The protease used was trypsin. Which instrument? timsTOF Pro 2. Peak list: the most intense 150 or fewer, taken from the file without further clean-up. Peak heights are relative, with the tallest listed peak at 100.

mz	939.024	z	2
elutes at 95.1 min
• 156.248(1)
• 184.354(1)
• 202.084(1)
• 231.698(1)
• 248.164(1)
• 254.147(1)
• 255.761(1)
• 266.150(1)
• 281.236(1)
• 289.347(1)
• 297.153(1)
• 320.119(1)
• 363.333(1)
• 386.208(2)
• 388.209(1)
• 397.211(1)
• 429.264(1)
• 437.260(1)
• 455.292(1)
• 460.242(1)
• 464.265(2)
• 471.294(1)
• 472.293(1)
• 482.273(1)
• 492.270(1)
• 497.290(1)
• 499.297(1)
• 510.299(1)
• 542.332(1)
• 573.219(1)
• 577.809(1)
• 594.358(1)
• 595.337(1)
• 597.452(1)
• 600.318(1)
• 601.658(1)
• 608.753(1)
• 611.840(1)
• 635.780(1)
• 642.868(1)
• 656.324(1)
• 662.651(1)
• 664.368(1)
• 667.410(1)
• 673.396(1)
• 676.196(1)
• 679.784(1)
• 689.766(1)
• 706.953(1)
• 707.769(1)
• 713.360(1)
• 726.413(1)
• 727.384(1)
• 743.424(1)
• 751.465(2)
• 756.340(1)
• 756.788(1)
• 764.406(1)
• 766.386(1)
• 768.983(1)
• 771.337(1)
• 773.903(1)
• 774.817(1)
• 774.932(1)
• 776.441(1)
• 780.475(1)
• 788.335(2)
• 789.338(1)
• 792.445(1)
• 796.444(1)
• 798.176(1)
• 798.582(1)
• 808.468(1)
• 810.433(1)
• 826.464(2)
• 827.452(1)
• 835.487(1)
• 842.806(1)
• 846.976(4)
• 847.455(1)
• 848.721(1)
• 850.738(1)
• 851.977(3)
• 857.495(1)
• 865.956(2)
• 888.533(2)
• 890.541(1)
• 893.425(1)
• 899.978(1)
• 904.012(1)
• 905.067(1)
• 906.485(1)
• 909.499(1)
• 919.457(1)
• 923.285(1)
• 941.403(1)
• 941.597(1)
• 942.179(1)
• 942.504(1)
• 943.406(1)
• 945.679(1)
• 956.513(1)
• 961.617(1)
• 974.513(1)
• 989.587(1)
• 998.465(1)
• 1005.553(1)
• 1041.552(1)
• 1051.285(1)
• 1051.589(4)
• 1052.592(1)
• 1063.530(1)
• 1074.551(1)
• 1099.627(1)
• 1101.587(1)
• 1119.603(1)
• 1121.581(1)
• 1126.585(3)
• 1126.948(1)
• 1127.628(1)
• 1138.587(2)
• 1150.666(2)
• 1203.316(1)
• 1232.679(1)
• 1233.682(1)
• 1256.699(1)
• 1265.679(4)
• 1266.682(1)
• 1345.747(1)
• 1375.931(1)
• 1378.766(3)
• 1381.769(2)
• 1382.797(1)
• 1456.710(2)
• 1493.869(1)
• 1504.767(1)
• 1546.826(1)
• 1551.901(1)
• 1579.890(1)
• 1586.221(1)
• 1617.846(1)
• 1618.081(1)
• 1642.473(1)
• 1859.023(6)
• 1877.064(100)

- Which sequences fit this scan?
  ALNSIIDVYHKYSLIK
ID confidence: 99%

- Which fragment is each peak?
  386.208 -> b4+; 594.358 -> b6-H2O+; 595.337 -> b6-NH3+; 727.384 -> b7+; 751.465 -> y6+; 808.468 -> b8-H2O+; 826.464 -> b8+; 846.976 -> y14++; 888.533 -> y7+; 1051.589 -> y8+; 1052.592 -> y8+ isotope; 1126.585 -> b10+; 1150.666 -> y9+; 1265.679 -> y10+; 1266.682 -> y10+ isotope; 1378.766 -> y11+; 1504.767 -> b13+; 1617.846 -> b14+

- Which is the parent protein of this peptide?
  Protein S100-A8 (S100A8, P05109), residues 8 to 23.